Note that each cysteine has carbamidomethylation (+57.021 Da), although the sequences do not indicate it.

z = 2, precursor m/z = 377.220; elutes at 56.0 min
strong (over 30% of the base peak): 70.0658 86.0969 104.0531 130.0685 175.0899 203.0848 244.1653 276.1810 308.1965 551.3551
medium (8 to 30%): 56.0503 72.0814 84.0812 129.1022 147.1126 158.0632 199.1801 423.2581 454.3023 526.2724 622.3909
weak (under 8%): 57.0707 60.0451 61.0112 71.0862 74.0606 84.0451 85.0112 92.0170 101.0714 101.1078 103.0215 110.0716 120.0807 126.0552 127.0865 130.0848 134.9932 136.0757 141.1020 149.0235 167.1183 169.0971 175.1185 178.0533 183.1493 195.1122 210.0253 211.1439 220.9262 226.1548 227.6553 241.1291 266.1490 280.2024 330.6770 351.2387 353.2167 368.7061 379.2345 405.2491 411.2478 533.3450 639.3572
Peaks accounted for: 147.1126 -> y1 | 244.1653 -> y2 | 454.3023 -> y4 | 227.6553 -> y4++ | 551.3551 -> y5 | 276.1810 -> y5++ | 622.3909 -> y6 | 203.0848 -> b2 | 129.1022 -> y1-H2O | 130.0848 -> y1-NH3 | 226.1548 -> y2-H2O | 175.0899 -> a2 | 368.7061 -> precursor-NH3++ | 141.1020 -> int AP-CO | 167.1183 -> int PP-CO | 169.0971 -> int AP | 183.1493 -> int PL-CO | 195.1122 -> int PP | 211.1439 -> int PL | 266.1490 -> int APP | 308.1965 -> int PPL | 379.2345 -> int APPL | 405.2491 -> int PPLP | 70.0658 -> Imm-P | 84.0812 -> Imm-K-NH3 | 86.0969 -> Imm-L/I | 101.1078 -> Imm-K | 104.0531 -> Imm-M
Peptide call: MAPPLPK, probability 50% / MAPPIPK, probability 50%
Observed mass: 752.425 Da

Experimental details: Proteins were cut into peptides with trypsin. The instrument used was Q Exactive.